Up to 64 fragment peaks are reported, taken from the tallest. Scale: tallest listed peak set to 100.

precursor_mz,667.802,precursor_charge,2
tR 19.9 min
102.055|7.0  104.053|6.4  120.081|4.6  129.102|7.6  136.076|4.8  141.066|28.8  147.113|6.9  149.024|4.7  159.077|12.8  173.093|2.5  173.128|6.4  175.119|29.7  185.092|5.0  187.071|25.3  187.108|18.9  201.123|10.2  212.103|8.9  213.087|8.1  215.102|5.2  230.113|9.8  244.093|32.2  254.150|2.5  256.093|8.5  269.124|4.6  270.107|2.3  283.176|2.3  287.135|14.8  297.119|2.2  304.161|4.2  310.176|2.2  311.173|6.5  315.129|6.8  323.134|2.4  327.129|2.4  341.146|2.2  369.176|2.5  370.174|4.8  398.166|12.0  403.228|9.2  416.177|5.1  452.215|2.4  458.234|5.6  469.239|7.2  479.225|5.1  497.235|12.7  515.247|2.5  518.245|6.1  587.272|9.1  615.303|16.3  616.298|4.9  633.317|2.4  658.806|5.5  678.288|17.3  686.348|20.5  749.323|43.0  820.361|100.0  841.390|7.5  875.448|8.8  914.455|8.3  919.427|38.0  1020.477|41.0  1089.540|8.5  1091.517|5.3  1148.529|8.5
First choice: GEGATVAAC[Carbamidomethyl]DLDR
Reliability: 99%
Alternative assignments: none
Theoretical neutral mass: 1333.5932 Da; Intensity explained: 63%; From protein: (3R)-3-hydroxyacyl-CoA dehydrogenase (HSD17B8, Q92506); Observed mass: 1333.589 Da
Peak labels:
102.055|7.0(imm(E))  104.053|6.4(none)  120.081|4.6(none)  129.102|7.6(none)  136.076|4.8(none)  141.066|28.8(none)  147.113|6.9(none)  149.024|4.7(none)  159.077|12.8(a2)  173.093|2.5(int. AT)  173.128|6.4(int. TV-CO)  175.119|29.7(y1)  185.092|5.0(none)  187.071|25.3(b2)  187.108|18.9(none)  201.123|10.2(int. TV)  212.103|8.9(int. GAT-H2O)  213.087|8.1(none)  215.102|5.2(none)  230.113|9.8(int. GAT)  244.093|32.2(b3)  254.150|2.5(none)  256.093|8.5(none)  269.124|4.6(none)  270.107|2.3(none)  283.176|2.3(none)  287.135|14.8(a4)  297.119|2.2(b4-H2O)  304.161|4.2(none)  310.176|2.2(none)  311.173|6.5(none)  315.129|6.8(b4)  323.134|2.4(none)  327.129|2.4(none)  341.146|2.2(none)  369.176|2.5(none)  370.174|4.8(none)  398.166|12.0(b5-H2O)  403.228|9.2(y3)  416.177|5.1(b5)  452.215|2.4(none)  458.234|5.6(none)  469.239|7.2(none)  479.225|5.1(none)  497.235|12.7(b6-H2O)  515.247|2.5(b6)  518.245|6.1(none)  587.272|9.1(none)  615.303|16.3(none)  616.298|4.9(none)  633.317|2.4(none)  658.806|5.5(none)  678.288|17.3(y5)  686.348|20.5(none)  749.323|43.0(y6)  820.361|100.0(y7)  841.390|7.5(none)  875.448|8.8(none)  914.455|8.3(none)  919.427|38.0(y8)  1020.477|41.0(y9)  1089.540|8.5(none)  1091.517|5.3(y10)  1148.529|8.5(y11)

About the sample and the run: Sample species: Homo sapiens. Conditions of this sample: run type: fraction series; strain: Hep3B; material: cells; health: hepatocellular carcinoma; method: Q Exactive, data-dependent LC-MS/MS; fraction: fraction 15. Ion dissociation was performed by HCD.